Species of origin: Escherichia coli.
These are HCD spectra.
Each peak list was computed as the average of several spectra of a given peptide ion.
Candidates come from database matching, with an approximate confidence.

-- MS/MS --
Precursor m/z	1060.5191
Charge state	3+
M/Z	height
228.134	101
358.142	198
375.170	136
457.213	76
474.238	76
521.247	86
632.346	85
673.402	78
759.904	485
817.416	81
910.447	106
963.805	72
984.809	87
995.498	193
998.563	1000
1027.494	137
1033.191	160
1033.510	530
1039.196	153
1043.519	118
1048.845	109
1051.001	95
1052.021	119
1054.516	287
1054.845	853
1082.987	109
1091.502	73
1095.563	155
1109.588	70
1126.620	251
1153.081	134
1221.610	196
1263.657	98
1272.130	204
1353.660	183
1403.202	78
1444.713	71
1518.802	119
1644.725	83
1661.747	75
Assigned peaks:
b(2)	228.134
b(3)-NH3	358.142
b(3)	375.170
b(4)-NH3	457.213
b(4)	474.238
y(11)++	632.346
y(6)	673.402
y(14)++	759.904
y(15)++	817.416
y(17)++	910.447
y(27)+++	984.809
y(19)++	995.498
y(9)	998.563
prec-CH4SO+++	1039.196
y(20)-NH3++	1043.519
prec-H2O+++	1054.516
prec-NH3+++	1054.845
b(20)-NH3++	1082.987
b(20)++	1091.502
y(21)++	1095.563
y(10)-NH3	1109.588
y(10)	1126.620
y(22)++	1153.081
y(23)++	1221.610
y(24)++	1272.130
y(25)++	1353.660
y(14)	1518.802
b(15)-NH3	1644.725
b(15)	1661.747
Possible identities:
- QVM[Oxidation]VYTHDSIGLGEDGPTHQPVEQVASLR [very high]
Modified residues: oxidation on M3 | Molecular formula: C136H215N39O47S | Calculated monoisotopic mass: 3178.5353 Da | Share of listed intensity explained: 79% | Order taken from the database: Q1-V2, S9-I10, G11-L12, G13-E14, G16-T18, P21-E23, Q24-R29